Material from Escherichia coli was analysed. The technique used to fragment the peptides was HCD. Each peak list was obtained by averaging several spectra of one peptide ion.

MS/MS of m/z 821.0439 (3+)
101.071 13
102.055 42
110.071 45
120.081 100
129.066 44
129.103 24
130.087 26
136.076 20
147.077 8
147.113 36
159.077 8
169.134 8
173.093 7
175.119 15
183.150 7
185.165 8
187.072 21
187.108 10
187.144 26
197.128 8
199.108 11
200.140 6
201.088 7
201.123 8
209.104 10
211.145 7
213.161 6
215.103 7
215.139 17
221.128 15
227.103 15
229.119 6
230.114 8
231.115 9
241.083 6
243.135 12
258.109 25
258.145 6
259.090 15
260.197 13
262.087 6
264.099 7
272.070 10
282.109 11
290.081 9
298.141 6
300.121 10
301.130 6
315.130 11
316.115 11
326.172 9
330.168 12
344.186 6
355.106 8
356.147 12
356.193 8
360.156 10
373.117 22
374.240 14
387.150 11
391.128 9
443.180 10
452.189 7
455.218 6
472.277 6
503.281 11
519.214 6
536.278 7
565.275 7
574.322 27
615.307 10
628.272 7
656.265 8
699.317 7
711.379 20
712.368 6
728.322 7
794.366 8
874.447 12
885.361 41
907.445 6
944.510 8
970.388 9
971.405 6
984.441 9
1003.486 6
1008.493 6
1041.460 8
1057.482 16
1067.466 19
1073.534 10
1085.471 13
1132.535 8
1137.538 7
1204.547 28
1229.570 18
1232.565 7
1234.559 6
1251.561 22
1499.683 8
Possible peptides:
- AGEEFTIDVTFPEEYHAENLK with a sodium ion in place of a proton (+21.982 Da) (unlocalised): 0.99
Annotation:
147.113  y1
260.197  y2
374.240  y3
503.281  y4
574.322  y5
711.379  y6
356.193  y6^2+
874.447  y7
1003.486  y8
1132.535  y9
1229.570  y10
129.066  b2
258.109  b3
885.361  b8
984.441  b9
1085.471  b10
129.103  y1-18
130.087  y1-17
391.128  b4-18
1067.466  b10-18
101.071  a2
230.114  a3
1057.482  a10
159.077  int(GE-28)
173.093  int(AE-28)
187.072  int(GE)
187.108  int(DV-28)
187.144  int(TI-28)
197.128  int(TI-18)
199.108  int(PE-28)
201.088  int(AE)
201.123  int(VT)
209.104  int(HA)
215.103  int(DV)
215.139  int(TI)
227.103  int(PE)
229.119  int(ID)
241.083  int(EE-18)
259.090  int(EE)
301.130  int(YH)
315.130  int(AEN)
330.168  int(TID)
356.147  int(PEE)
452.189  int(HAEN)
519.214  int(PEEY)
656.265  int(PEEYH)
102.055  Imm-E
110.071  Imm-H
120.081  Imm-F
136.076  Imm-Y